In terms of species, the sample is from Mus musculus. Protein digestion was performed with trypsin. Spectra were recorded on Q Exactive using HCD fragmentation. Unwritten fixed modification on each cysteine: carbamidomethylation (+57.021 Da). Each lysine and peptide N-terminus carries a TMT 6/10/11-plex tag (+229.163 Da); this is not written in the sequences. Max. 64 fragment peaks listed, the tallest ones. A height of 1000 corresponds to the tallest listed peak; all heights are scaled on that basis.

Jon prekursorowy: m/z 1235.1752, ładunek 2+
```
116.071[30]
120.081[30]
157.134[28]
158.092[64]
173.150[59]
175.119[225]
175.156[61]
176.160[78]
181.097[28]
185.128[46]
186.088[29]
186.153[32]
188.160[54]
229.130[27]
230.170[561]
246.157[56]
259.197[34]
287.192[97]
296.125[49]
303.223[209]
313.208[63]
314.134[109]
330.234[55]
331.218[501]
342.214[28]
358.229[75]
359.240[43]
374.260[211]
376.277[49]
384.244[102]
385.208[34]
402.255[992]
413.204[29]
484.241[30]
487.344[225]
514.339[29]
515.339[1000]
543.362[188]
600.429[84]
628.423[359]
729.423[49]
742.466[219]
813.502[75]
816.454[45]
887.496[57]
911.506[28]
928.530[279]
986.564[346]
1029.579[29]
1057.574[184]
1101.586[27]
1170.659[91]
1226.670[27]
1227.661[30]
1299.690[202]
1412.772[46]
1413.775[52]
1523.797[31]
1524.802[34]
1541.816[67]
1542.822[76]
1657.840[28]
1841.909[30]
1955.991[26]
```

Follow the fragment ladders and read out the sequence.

Precursor: m/z 1235.1752; charge: 2+; neutral mass: 2468.336 Da.

y series, C-terminal residue first, counted from water plus a proton (19.018):
y1 175.119: +156.101 = R
y2 246.157: +71.038 = A
y3 359.240: +113.083 = L/I
y5 543.362: +184.122 = tentatively A + L/I, order unknown
y 729.423: +186.061 = tentatively W, or A + D, or E + G, order unknown
y 816.454: +87.031 = S
y 887.496: +71.042 = A
y 986.564: +99.068 = V
y 1101.586: +115.022 = D
y 1299.690: +198.104 = tentatively P + T, order unknown
y 1412.772: +113.082 = L/I
y 1541.816: +129.044 = E
y 1841.909: +300.093 = an unresolved gap
MH+ - last y ion: 627.43 = an unresolved gap

Here is the b series, read from the N-terminus and starting from a proton (1.007):
b1 331.218: +330.211 = T with the terminal +229.16
b2 402.255: +71.037 = A
b3 515.339: +113.084 = L/I
b4 628.423: +113.084 = L/I
b5 742.466: +114.043 = N
b6 813.502: +71.036 = A
b7 928.530: +115.028 = D
b8 1057.574: +129.044 = E
b9 1170.659: +113.085 = L/I

Putting the steps together: TALLNADEL<198.104>DVAS<186.061><184.122>LAR. This is not a full sequence. I and L are not distinguished.

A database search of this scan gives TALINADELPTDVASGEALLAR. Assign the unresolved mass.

198.104: PT, 198.100 by calculation
186.061: GE, 186.064 by calculation
184.122: AL, 184.121 by calculation
The peptide's calculated mass is 2468.333 Da.

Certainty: 99%
Marked peaks: internal AL-CO at 157.134, y1-NH3 at 158.092, y1 at 175.119, internal AL at 185.128, internal NA at 186.088, y2-NH3 at 229.130, intact tag at 230.170, y2 at 246.157, internal PTD-H2O at 296.125, a1 at 303.223, internal PTD at 314.134, b1 at 331.218, y3-NH3 at 342.214, y3 at 359.240, a2 at 374.260, b2-H2O at 384.244, b2 at 402.255, internal PTDV at 413.204, internal PTDVA at 484.241, a3 at 487.344, b3 at 515.339, y5 at 543.362, a4 at 600.429, b4 at 628.423, y7 at 729.423, b5 at 742.466, b6 at 813.502, y8 at 816.454, y9 at 887.496, b7-NH3 at 911.506, b7 at 928.530, y10 at 986.564, a8 at 1029.579, b8 at 1057.574, y11 at 1101.586, b9 at 1170.659, parent-NH3 2+ at 1226.670, y13 at 1299.690, y14 at 1412.772, y14 isotope at 1413.775, y15-H2O at 1523.797, y15-NH3 at 1524.802, y15 at 1541.816, y15 isotope at 1542.822, y18 at 1841.909